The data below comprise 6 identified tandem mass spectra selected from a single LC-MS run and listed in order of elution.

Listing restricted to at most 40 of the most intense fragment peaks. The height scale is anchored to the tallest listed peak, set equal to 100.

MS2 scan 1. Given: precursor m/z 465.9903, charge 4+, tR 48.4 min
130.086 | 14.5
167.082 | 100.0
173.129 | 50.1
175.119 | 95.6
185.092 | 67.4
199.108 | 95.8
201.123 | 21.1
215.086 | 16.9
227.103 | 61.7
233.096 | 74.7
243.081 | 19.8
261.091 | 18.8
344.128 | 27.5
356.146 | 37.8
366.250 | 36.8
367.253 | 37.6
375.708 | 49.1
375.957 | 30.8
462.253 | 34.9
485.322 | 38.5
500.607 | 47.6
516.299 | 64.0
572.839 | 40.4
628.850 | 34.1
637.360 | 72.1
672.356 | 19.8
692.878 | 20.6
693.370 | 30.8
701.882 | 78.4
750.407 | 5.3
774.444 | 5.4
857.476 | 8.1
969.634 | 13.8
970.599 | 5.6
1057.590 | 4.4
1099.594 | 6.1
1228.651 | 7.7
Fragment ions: 175.119 is y_1, 516.299 is y_8^2, 572.839 is y_9^2, 637.360 is y_10^2, 701.882 is y_11^2, 750.407 is y_12^2, 500.607 is y_12^3, 375.708 is y_12^4, 261.091 is b_2, 628.850 is y_10-17^2, 692.878 is y_11-18^2, 693.370 is y_11-17^2, 243.081 is b_2-18, 344.128 is b_3-18, 233.096 is a_2, 199.108 is internal TP, 227.103 is internal PE, 356.146 is internal PEE, 375.957 is y_12^4 13C
Putative peptide: EMTPEEIVNSRPFRR 0.99
Elemental formula: C79H129N25O25S
Precursor mass error: +0.5 ppm
Explained intensity: 65%
Backbone bonds with an ion: 7 of 14
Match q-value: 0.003

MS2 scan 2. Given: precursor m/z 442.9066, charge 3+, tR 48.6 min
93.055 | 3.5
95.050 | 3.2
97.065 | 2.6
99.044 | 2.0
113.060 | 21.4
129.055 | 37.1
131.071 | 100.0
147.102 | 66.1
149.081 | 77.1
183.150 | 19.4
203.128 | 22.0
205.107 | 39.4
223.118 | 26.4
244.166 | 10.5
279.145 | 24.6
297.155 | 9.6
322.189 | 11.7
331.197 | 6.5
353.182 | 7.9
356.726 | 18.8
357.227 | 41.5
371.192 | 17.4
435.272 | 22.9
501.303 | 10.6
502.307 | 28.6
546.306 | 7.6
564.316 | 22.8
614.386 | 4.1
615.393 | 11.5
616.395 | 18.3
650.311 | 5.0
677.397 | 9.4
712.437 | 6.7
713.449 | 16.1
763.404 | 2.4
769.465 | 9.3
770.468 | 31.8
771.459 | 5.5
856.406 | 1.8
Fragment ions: 322.189 is y_2, 435.272 is y_3, 564.316 is y_4, 677.397 is y_5, 650.311 is b_5, 763.404 is b_6, 546.306 is y_4-18
Putative peptide: KEYTQLEIFR 0.90
Elemental formula: C61H95N15O18
Precursor mass error: +0.0 ppm
Explained intensity: 10%
Backbone bonds with an ion: 4 of 9
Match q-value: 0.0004

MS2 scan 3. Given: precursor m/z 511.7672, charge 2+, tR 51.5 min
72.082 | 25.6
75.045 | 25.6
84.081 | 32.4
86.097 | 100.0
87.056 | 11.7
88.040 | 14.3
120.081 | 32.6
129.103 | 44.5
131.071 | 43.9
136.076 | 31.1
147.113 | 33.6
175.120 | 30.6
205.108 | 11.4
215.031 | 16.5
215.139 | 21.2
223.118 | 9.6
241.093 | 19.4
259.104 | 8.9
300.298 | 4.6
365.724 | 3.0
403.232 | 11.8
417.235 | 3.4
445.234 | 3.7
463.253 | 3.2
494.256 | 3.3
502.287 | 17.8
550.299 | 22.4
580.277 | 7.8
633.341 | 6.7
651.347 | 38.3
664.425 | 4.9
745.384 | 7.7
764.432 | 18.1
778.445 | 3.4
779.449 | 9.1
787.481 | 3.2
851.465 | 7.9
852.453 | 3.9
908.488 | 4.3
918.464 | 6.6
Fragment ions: 175.120 is y_1, 403.232 is y_3, 550.299 is y_4, 651.347 is y_5, 764.432 is y_6, 851.465 is y_7, 908.488 is y_8, 259.104 is b_3, 633.341 is y_5-18, 417.235 is y_7-18^2, 241.093 is b_3-18, 87.056 is a_1, 215.139 is internal LT, 86.097 is immonium L/I, 88.040 is immonium D, 120.081 is immonium F
Putative peptide: NGSLTFLDR 0.99
Elemental formula: C44H71N13O15
Precursor mass error: +0.6 ppm
Explained intensity: 50%
Backbone bonds with an ion: 7 of 8
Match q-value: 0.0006

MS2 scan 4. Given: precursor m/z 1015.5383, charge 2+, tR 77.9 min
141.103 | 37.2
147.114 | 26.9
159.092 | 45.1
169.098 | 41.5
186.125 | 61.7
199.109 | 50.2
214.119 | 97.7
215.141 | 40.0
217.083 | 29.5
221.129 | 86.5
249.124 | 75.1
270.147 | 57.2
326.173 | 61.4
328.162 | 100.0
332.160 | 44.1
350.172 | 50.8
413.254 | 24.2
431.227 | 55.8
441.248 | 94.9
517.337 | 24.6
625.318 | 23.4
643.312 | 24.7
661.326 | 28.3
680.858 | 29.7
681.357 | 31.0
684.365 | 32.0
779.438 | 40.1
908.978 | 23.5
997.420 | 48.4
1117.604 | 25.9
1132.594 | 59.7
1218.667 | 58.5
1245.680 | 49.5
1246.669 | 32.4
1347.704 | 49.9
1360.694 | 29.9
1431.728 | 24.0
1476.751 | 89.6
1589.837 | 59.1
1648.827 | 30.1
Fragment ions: 147.114 is y_1, 517.337 is y_4, 1218.667 is y_10, 1347.704 is y_11, 1476.751 is y_12, 1589.837 is y_13, 908.978 is y_15^2, 214.119 is b_2, 328.162 is b_3, 441.248 is b_4, 186.125 is a_2, 413.254 is a_4
Putative peptide: NVNLLEETTEEIQKEIK 0.99
Elemental formula: C87H148N22O33
Precursor mass error: +2.0 ppm
Explained intensity: 38%
Backbone bonds with an ion: 8 of 16
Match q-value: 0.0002

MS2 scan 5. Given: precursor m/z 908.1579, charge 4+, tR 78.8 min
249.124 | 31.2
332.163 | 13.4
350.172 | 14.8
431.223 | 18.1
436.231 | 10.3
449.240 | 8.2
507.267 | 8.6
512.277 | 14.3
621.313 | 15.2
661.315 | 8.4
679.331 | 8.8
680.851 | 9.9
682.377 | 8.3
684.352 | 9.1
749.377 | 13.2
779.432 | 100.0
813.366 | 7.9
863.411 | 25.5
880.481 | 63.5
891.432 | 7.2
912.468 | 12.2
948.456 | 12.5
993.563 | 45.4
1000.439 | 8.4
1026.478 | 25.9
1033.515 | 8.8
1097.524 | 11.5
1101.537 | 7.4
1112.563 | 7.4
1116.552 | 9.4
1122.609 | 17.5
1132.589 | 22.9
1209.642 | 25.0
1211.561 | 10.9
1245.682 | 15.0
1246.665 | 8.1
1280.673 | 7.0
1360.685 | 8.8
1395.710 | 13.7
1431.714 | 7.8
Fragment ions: 436.231 is y_3, 507.267 is y_4, 621.313 is y_5, 749.377 is y_6, 863.411 is y_7, 1026.478 is y_8, 1097.524 is y_9, 1211.561 is y_10, 948.456 is b_8
Putative peptide: YSLDQNNIYQQANSFNQFNENAYNQNAFNR 0.90
Elemental formula: C157H221N47O54
Precursor mass error: +0.9 ppm
Explained intensity: 20%
Backbone bonds with an ion: 9 of 29
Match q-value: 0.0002

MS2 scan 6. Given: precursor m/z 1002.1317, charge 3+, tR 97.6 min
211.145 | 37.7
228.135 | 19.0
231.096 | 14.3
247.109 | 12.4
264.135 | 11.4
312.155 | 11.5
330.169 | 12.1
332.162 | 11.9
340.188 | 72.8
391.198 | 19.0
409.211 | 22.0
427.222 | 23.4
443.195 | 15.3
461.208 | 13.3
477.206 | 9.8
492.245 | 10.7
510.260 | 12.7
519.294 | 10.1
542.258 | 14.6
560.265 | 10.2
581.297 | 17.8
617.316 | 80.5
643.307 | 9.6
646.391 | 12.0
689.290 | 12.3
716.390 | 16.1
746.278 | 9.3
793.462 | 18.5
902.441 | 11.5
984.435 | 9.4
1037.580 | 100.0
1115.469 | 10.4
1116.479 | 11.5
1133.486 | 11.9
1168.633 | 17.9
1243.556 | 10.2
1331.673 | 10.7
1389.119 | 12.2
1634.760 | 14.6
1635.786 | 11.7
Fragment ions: 646.391 is y_6, 793.462 is y_7, 1037.580 is y_9, 519.294 is y_9^2, 1168.633 is y_10, 1331.673 is y_11, 1634.760 is y_14, 1389.119 is y_23^2, 228.135 is b_2, 391.198 is b_3, 984.435 is b_8
Putative peptide: NLYEDVYSEEKGDMYMPFFTVLGTR 0.90
Elemental formula: C136H198N30O43S2
Precursor mass error: +2.1 ppm
Explained intensity: 32%
Backbone bonds with an ion: 9 of 24
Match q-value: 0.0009

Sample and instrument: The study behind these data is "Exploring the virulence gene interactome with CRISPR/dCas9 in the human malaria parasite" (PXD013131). The sample was obtained from Plasmodium falciparum 3D7. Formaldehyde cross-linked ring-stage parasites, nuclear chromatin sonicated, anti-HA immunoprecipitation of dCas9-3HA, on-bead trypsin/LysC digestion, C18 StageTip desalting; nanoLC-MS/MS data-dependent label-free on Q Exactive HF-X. Conditions of this sample: strain: 3D7. Enzyme used for proteolysis: trypsin. Fragment spectra were generated by HCD and measured on Q Exactive HF-X.